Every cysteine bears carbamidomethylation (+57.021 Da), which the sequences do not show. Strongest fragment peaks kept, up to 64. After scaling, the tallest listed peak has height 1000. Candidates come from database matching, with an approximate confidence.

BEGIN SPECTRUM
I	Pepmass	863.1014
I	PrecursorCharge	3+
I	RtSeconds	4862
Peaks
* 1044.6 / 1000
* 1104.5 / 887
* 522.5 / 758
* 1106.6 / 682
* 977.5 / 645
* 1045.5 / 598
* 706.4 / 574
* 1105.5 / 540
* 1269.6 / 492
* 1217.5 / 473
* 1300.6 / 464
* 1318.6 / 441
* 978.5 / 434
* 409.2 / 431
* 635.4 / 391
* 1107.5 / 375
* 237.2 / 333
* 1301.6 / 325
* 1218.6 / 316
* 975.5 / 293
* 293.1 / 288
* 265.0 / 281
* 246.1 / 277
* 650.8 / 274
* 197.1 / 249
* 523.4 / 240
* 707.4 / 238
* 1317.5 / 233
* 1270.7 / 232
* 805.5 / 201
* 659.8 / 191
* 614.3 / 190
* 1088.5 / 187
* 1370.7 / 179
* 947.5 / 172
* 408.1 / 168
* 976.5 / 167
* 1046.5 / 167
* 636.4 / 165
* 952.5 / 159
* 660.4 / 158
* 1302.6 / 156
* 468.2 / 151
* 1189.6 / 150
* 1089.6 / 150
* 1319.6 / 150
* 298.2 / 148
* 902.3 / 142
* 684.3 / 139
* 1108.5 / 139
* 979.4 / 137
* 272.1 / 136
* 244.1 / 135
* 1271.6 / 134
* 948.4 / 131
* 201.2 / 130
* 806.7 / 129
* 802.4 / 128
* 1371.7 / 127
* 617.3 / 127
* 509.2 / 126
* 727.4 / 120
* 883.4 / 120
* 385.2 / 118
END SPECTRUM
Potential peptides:
1. [Gln->pyro-Glu]-QLENSEKYEITYEDGVAILYVK (confidence 0.99)
Precursor mass error: +3.2 ppm
Bonds covered: 14 of 21
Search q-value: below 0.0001
From protein: Titin (TTN, Q8WZ42)
Position in protein: 32535-32556
Taxon: Homo sapiens
Measured neutral mass: 2586.282 Da
Residues whose order the peaks leave open: Q1-N4, S5-E6, K7-Y8, D14-G15, V21-K22
Peak annotations:
| m/z | ion |
|---|---|
| 246.1 | y2 |
| 409.2 | y3 |
| 522.5 | y4 |
| 635.4 | y5 |
| 706.4 | y6 |
| 805.5 | y7 |
| 977.5 | y9 |
| 1106.6 | y10 |
| 1269.6 | y11 |
| 1370.7 | y12 |
| 952.5 | y16++ |
| 468.2 | b4 |
| 684.3 | b6 |
| 975.5 | b8 |
| 1104.5 | b9 |
| 1217.5 | b10 |
| 1318.6 | b11 |
| 659.8 | b11++ |
| 617.3 | y5-H2O |
| 1088.5 | y10-H2O |
| 650.8 | b11-H2O++ |
| 197.1 | a2 |
| 1189.6 | a10 |
| 523.4 | y4 iso1 |
| 636.4 | y5 iso1 |
| 707.4 | y6 iso1 |
| 976.5 | b8 iso1 |
| 978.5 | y9 iso1 |
| 1105.5 | b9 iso1 |
| 1107.5 | y10 iso1 |
| 1218.6 | b10 iso1 |
| 1270.7 | y11 iso1 |
| 1319.6 | b11 iso1 |
| 1371.7 | y12 iso1 |

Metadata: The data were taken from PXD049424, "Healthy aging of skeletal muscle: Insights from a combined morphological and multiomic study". Organism(s): Homo sapiens. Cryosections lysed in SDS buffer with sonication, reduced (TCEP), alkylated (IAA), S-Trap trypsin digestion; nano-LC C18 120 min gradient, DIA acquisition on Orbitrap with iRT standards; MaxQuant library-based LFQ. Proteolysis: trypsin. The fragmentation method was HCD, and the measurements were made on Orbitrap Fusion Lumos. Fragments were measured at unit resolution, so match them within 0.5 m/z.